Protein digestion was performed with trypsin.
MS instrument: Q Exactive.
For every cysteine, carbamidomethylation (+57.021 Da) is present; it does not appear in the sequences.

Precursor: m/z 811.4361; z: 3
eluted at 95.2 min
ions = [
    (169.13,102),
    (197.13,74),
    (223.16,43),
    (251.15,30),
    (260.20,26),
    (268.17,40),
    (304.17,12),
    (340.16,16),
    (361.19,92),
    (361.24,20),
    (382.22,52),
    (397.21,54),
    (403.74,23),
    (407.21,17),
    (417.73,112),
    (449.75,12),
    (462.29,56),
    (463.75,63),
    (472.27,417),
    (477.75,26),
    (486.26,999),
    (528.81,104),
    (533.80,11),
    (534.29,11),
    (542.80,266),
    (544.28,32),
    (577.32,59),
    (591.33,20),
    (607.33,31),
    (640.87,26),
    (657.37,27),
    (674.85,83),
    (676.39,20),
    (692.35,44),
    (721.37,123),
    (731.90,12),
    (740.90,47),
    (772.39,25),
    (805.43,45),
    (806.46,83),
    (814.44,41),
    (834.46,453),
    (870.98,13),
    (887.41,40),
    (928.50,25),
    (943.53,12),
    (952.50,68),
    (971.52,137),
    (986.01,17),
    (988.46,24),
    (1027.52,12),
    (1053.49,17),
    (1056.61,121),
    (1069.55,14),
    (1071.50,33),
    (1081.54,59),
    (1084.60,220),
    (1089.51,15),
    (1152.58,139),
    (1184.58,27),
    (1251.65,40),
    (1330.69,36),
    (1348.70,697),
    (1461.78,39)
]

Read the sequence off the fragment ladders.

Precursor m/z 811.4361, charge 3+, neutral mass 2431.286 Da.

From the C-terminus, the y series, with water plus one proton (19.018) as its origin:
y2 260.20: +241.18 = a gap, perhaps K + L/I
y3 361.24: +101.04 = T
y4 462.29: +101.05 = T
y5 577.32: +115.03 = D
y6 692.35: +115.03 = D
y7 805.43: +113.08 = L/I
y8 952.50: +147.07 = F
y9 1081.54: +129.04 = E
y10 1152.58: +71.04 = A
y11 1251.65: +99.07 = V
y12 1348.70: +97.05 = P
y13 1461.78: +113.08 = L/I
Step from the last y ion to MH+: 970.51 = a gap that this step does not resolve

From the N-terminus, the b series, with one proton (1.007) as its origin:
b ion 382.22: +381.21 = a gap that this step does not resolve
b ion 607.33: +225.11 = a gap, perhaps P + Q
b ion 721.37: +114.04 = N
b ion 834.46: +113.09 = L/I
b ion 971.52: +137.06 = H
b ion 1084.60: +113.08 = L/I

From these steps alone: [381.21 Da][225.11 Da]NLHLPVAEFLDDTT[241.18 Da]. L is written for L/I.

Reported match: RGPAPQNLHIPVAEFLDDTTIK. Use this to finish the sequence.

The gap of 381.21 is RGPA, calculated 381.212.
The gap of 225.11 is PQ, calculated 225.111.
The gap of 241.18 is IK, calculated 241.179.
The whole peptide comes to 2431.286 Da, against 2431.286 measured.

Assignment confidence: 99%
Peak identities: 260.20 -> y2 | 361.24 -> y3 | 462.29 -> y4 | 577.32 -> y5 | 692.35 -> y6 | 805.43 -> y7 | 952.50 -> y8 | 1081.54 -> y9 | 1152.58 -> y10 | 1251.65 -> y11 | 1348.70 -> y12 | 674.85 -> y12++ | 1461.78 -> y13 | 382.22 -> b4 | 607.33 -> b6 | 304.17 -> b6++ | 721.37 -> b7 | 361.19 -> b7++ | 834.46 -> b8 | 417.73 -> b8++ | 971.52 -> b9 | 486.26 -> b9++ | 1084.60 -> b10 | 542.80 -> b10++ | 591.33 -> b11++ | 640.87 -> b12++ | 676.39 -> b13++ | 740.90 -> b14++ | 814.44 -> b15++ | 870.98 -> b16++ | 928.50 -> b17++ | 986.01 -> b18++ | 1330.69 -> y12-H2O | 477.75 -> b9-NH3++ | 533.80 -> b10-H2O++ | 534.29 -> b10-NH3++ | 731.90 -> b14-H2O++ | 1027.52 -> b19-H2O++ | 806.46 -> a8 | 943.53 -> a9 | 1056.61 -> a10 | 169.13 -> internal PV-CO | 197.13 -> internal PV | 223.16 -> internal LH-CO | 251.15 -> internal LH | 268.17 -> internal PVA | 340.16 -> internal PQN | 397.21 -> internal PVAE | 544.28 -> internal PVAEF | 657.37 -> internal PVAEFL